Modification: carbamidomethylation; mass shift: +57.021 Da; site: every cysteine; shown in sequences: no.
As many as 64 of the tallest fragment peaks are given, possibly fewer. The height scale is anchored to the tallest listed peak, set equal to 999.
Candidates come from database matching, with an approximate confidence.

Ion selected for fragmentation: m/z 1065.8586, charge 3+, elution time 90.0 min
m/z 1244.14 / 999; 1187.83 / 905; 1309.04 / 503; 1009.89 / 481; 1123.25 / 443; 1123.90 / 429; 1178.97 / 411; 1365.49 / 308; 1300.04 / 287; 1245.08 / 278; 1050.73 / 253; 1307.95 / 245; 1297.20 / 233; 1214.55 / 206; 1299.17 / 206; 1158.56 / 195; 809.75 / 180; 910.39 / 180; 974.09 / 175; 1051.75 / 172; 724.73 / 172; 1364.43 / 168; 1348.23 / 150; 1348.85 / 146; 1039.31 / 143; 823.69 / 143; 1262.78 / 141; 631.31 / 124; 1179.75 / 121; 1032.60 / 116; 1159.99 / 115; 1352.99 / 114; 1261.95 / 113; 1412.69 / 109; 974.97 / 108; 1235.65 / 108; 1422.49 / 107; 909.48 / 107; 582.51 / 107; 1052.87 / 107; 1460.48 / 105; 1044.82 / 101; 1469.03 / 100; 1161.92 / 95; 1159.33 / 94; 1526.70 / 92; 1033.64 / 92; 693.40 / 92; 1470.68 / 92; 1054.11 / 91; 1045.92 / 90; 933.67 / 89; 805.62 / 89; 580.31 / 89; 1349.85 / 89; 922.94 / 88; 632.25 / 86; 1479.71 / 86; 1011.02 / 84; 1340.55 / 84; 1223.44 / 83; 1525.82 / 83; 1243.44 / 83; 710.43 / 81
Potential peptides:
  EKND[Dehydrated]LQLQVQAEAEGLADAEERCDQLIK - 0.70
  E[Dehydrated]KNDLQLQVQAEAEGLADAEERCDQLIK - 0.15
Taxon: Mus musculus | Precursor neutral mass: 3194.554 Da
Assigned peaks (best match):
m/z 1244.14 / 999 (?); 1187.83 / 905 (?); 1309.04 / 503 (?); 1009.89 / 481 (y18++); 1123.25 / 443 (y20++); 1123.90 / 429 (b21-H2O++ or b21-NH3++); 1178.97 / 411 (?); 1365.49 / 308 (?); 1300.04 / 287 (?); 1245.08 / 278 (?); 1050.73 / 253 (b9); 1307.95 / 245 (y23++); 1297.20 / 233 (?); 1214.55 / 206 (?); 1299.17 / 206 (?); 1158.56 / 195 (?); 809.75 / 180 (?); 910.39 / 180 (b17++); 974.09 / 175 (y17++); 1051.75 / 172 (b9 isotope); 724.73 / 172 (?); 1364.43 / 168 (y24++); 1348.23 / 150 (b24++); 1348.85 / 146 (?); 1039.31 / 143 (?); 823.69 / 143 (?); 1262.78 / 141 (?); 631.31 / 124 (y10++); 1179.75 / 121 (?); 1032.60 / 116 (b9-H2O); 1159.99 / 115 (?); 1352.99 / 114 (?); 1261.95 / 113 (?); 1412.69 / 109 (?); 974.97 / 108 (?); 1235.65 / 108 (?); 1422.49 / 107 (?); 909.48 / 107 (y16++); 582.51 / 107 (?); 1052.87 / 107 (?); 1460.48 / 105 (?); 1044.82 / 101 (?); 1469.03 / 100 (b26++); 1161.92 / 95 (?); 1159.33 / 94 (?); 1526.70 / 92 (?); 1033.64 / 92 (b9-H2O isotope); 693.40 / 92 (b6-NH3); 1470.68 / 92 (?); 1054.11 / 91 (?); 1045.92 / 90 (?); 933.67 / 89 (?); 805.62 / 89 (?); 580.31 / 89 (?); 1349.85 / 89 (?); 922.94 / 88 (?); 632.25 / 86 (?); 1479.71 / 86 (?); 1011.02 / 84 (?); 1340.55 / 84 (?); 1223.44 / 83 (?); 1525.82 / 83 (?); 1243.44 / 83 (?); 710.43 / 81 (b6)

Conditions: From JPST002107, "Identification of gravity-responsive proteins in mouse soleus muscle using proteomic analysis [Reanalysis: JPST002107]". Material from Mus musculus was analysed. Soleus muscle proteins, apparently split into soluble and insoluble fractions, tryptic digestion, LC-MS/MS data-dependent acquisition on LTQ Orbitrap Elite; Mascot search against UniProt, 1% FDR; label-free quantification in Progenesis. The sample: strain: C57BL/6J; material: soleus muscle; treatment: hindlimb unloading. Protein cleavage by trypsin. Spectra from LTQ Orbitrap Elite. Fragment masses are of low resolution, good to about 0.5 m/z.